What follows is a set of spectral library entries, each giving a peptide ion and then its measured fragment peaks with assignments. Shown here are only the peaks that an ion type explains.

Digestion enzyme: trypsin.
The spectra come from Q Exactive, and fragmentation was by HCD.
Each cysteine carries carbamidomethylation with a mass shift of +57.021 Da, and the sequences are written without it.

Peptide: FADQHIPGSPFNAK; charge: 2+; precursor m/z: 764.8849
[110.072,41] (Imm-H)
[120.081,54] (Imm-F)
[129.103,66] (y1-H2O)
[130.087,22] (y1-NH3)
[147.113,32] (y1)
[191.118,11] (a2)
[201.124,12] (y2-NH3)
[216.098,8] (internal DQ-CO)
[218.150,13] (y2)
[219.113,16] (b2)
[223.156,14] (internal HI-CO)
[244.093,9] (internal DQ)
[251.151,11] (internal HI)
[262.119,11] (internal FN)
[266.125,8] (internal QH)
[314.153,14] (internal SPF-H2O)
[315.167,7] (y3-NH3)
[332.161,33] (internal SPF)
[332.193,18] (y3)
[334.140,8] (b3)
[359.172,19] (internal PFN)
[381.153,12] (internal DQH)
[430.210,8] (internal PFNA)
[462.199,8] (b4)
[559.290,9] (y5-NH3)
[571.263,45] (a5)
[576.316,34] (y5)
[581.246,8] (b5-H2O)
[599.258,61] (b5)
[663.352,7] (y6)
[684.348,18] (a6)
[712.343,30] (b6)
[720.376,9] (y7)
[799.408,9] (y8-H2O)
[800.399,9] (y8-NH3)
[817.422,100] (y8)
[930.507,12] (y9)
Conf.: near certain, 99%